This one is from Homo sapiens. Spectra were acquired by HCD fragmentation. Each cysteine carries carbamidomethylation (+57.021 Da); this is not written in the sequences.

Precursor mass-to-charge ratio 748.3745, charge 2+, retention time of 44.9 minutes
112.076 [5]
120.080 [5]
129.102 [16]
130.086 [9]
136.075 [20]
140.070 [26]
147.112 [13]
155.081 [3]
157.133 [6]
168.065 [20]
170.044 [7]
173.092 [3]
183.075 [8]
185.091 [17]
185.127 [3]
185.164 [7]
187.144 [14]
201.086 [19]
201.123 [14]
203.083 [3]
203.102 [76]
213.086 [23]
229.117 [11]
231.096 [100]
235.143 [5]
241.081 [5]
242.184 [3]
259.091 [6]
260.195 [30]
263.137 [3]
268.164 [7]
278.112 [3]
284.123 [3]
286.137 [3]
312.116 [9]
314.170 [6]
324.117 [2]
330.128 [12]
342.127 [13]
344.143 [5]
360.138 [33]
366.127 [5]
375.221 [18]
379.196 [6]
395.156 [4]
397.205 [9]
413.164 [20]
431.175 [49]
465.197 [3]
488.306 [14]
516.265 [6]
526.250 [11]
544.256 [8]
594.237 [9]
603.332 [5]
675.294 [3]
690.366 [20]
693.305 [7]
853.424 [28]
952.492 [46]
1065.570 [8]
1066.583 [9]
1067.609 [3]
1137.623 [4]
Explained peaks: y1 147.11, y2 260.20, y3 375.22, y4 488.31, y5 603.33, y6 690.37, y7 853.42, y8 952.49, y9 1065.57, b2 231.10, b3 360.14, b4 431.18, b5 544.26, y1-H2O 129.10, y1-NH3 130.09, y2-H2O 242.18, b2-H2O 213.09, b3-H2O 342.13, b4-H2O 413.16, b5-H2O 526.25, a2 203.10, a5 516.27, int AI-CO 157.13, int EA-CO 173.09, int EA-H2O 183.08, int AI 185.13, int EA 201.09, int DI-CO 201.12, int DI 229.12, int VY-CO 235.14, int EE-H2O 241.08, int EE 259.09, int VY 263.14, int EEA-H2O 312.12, int EAI 314.17, int EEA 330.13, int DID 344.14, int YSD 366.13, int VYSD 465.20, imm Y 136.08, y9 isotope 1066.58
Best match: TEEAIVYSDIDLK
Certainty: 99%
Alternative assignments: n/a
Mods: none | Elemental formula: C66H106N14O25 | Calculated monoisotopic mass: 1494.7454 Da | Share of listed intensity explained: 81% | Bonds covered: 11 of 12 | Protein match: Omega-amidase NIT2 (NIT2, Q9NQR4) | Location: 237-249 | Neutral mass: 1494.734 Da | Residues whose order the peaks leave open: T1-E2